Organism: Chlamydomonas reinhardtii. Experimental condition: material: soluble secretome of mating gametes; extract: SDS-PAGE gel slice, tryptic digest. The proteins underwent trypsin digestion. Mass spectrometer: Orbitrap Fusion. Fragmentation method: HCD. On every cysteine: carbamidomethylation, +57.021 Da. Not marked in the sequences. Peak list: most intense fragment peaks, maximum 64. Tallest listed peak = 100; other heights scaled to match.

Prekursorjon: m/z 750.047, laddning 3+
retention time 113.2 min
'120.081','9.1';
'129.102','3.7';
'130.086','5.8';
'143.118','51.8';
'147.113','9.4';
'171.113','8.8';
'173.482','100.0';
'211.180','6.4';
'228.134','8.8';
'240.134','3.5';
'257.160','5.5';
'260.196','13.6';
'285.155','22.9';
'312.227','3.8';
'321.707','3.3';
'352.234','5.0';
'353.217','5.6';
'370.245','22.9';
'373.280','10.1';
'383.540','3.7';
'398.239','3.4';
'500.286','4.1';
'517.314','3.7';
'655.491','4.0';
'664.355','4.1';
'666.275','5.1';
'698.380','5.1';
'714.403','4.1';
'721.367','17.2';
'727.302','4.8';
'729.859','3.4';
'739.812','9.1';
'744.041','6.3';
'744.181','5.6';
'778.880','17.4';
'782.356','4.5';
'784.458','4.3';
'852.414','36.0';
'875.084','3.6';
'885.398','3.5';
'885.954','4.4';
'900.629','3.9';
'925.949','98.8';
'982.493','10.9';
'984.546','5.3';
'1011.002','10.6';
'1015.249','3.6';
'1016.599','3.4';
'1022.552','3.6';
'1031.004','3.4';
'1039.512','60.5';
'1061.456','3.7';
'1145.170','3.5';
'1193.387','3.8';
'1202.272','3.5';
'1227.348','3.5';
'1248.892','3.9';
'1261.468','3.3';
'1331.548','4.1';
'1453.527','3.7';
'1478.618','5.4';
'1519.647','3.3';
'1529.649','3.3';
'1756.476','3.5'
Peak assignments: F immonium (120.081), y1-H2O (129.102), y1-NH3 (130.086), a2 (143.118), y1 (147.113), b2 (171.113), b3 (228.134), a4 (257.160), y2 (260.196), b4 (285.155), a5 (370.245), y3 (373.280), b5 (398.239), y6 (714.403), y12++ (721.367), precursor-H2O+++ (744.041), y13++ (778.880), y14++ (852.414), y15++ (925.949), y16++ (982.493), y8 (984.546), y17++ (1011.002), y18-NH3++ (1031.004), y18++ (1039.512)
Candidate: GLGGIFFDDLNDRNPEDILK
Probability correct: 99%
Runners-up: n/a
Modified residues: none
Explained intensity: 63%
Bond coverage: 12 of 19
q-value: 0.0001
From protein: coproporphyrinogen oxidase (Cpx1, Q9S7V1)
Order taken from the database: G1-L2, D9-D12, R13-N14, P15-D17